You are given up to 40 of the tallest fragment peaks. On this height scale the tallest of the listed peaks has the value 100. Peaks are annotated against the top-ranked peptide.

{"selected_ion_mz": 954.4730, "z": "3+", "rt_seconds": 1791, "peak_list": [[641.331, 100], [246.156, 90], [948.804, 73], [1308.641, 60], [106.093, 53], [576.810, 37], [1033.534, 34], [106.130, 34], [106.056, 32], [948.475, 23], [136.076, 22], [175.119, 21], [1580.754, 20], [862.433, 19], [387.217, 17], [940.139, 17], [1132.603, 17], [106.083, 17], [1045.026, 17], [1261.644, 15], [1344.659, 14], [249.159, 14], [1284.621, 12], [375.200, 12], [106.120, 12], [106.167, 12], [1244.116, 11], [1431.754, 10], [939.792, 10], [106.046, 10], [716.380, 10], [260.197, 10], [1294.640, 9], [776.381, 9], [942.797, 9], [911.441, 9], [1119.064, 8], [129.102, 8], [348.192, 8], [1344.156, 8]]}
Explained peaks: no ion series assigned
Sequence: unidentified

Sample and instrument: organism=Akkermansia muciniphila ATCC BAA-835. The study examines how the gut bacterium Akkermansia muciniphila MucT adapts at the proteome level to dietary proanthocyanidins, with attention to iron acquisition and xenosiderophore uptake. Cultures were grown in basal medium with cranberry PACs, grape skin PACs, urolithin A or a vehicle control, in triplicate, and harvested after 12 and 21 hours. Sample conditions: strain: MucT (ATCC BAA-835); material: cells; medium: basal medium; treatment: vehicle control; time: 12 h. enzyme=trypsin. Tandem mass spectra were obtained on Orbitrap Exploris 480 by means of HCD fragmentation.